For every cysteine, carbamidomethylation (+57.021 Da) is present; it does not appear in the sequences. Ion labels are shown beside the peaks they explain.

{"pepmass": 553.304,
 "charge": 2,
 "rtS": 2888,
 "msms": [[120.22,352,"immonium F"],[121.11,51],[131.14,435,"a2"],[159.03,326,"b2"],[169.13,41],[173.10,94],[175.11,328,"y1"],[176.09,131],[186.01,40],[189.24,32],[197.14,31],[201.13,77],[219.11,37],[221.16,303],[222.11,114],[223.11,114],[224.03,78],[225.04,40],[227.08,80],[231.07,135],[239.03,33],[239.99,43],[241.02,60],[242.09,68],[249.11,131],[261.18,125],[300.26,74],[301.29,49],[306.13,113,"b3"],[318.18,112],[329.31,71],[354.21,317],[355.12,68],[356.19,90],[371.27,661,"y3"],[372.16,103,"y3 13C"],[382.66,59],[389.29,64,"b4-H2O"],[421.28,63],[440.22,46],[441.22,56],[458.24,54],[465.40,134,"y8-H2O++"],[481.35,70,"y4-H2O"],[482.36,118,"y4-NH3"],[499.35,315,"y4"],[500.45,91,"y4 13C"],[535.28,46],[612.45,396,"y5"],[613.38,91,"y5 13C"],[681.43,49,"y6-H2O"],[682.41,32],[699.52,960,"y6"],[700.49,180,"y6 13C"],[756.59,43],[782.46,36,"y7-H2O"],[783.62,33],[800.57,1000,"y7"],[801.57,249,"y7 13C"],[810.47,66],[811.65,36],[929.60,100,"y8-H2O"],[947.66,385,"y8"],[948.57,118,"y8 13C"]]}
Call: SAFTSLQPVR
Certainty: secure, 99%
Alternatives: none close
Intensity explained: 68% | Cleavages seen: 7 of 9 | Protein: AA1-like domain-containing protein (FOXG_00148, A0A0J9U6T3) | Protein positions: 157-166 | Taxon: Fusarium oxysporum | Order not fixed by the main ion series: S1-A2, P8-V9

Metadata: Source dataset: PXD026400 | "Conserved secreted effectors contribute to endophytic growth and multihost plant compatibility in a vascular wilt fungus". Species of origin: Fusarium oxysporum f. sp. lycopersici 4287. Recorded for this sample: strain: 4287; extract: secreted proteins, 3 kDa cutoff concentrate, in-gel trypsin digest. Cleaved with trypsin. Instrument = LTQ Orbitrap Elite. MS2 resolution: low (0.5 m/z tolerance).